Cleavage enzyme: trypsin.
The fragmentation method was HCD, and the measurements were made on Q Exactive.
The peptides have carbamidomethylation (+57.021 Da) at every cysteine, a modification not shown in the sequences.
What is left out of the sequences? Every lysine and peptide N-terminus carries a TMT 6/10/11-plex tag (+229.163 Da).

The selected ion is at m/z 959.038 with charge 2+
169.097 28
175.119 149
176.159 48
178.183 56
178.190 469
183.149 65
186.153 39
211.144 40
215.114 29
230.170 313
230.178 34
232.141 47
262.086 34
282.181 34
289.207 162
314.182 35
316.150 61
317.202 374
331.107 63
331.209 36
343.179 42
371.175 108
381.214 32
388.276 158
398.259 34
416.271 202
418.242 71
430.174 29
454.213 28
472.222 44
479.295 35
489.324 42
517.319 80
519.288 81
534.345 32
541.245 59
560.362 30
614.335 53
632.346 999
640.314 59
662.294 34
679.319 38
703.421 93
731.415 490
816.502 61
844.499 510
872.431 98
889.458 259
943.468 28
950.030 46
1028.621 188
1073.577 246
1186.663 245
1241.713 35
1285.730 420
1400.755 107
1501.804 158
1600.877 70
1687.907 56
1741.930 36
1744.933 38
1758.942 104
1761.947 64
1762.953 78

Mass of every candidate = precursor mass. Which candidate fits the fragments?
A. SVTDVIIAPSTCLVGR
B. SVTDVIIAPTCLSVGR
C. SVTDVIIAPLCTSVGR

Selected: C, SVTDVIIAPLCTSVGR.

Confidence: 99%
Peak identities:
- b(4), 632.35
- b(6), 844.50
- b(5), 731.42
- y(12), 1285.73
- b(1), 317.20
- intact tag, 230.17
- y(8), 889.46
- y(10), 1073.58
- y(11), 1186.66
- b(2), 416.27
- b(8), 1028.62
- a(1), 289.21
- a(2), 388.28
- y(14), 1501.80
- y(1), 175.12
- int. PLC, 371.18
- y(13), 1400.76
- y(8)-NH3, 872.43
- a(5), 703.42
- y(5), 519.29
- b(3), 517.32
- y(4), 418.24
- y(15), 1600.88
- int. PL-CO, 183.15
- a(6), 816.50
- int. VTD, 316.15
- b(4)-H2O, 614.34
- y(2), 232.14
- precursor-H2O²⁺, 950.03
- int. PLCT, 472.22
- a(3), 489.32
- int. PL, 211.14
- y(6), 679.32
- y(3), 331.21
- y(3)-NH3, 314.18
- int. CT, 262.09
- b(2)-H2O, 398.26
- int. IAP, 282.18
- y(6)-NH3, 662.29
- y(2)-NH3, 215.11
- y(9)-NH3, 943.47
- int. AP, 169.10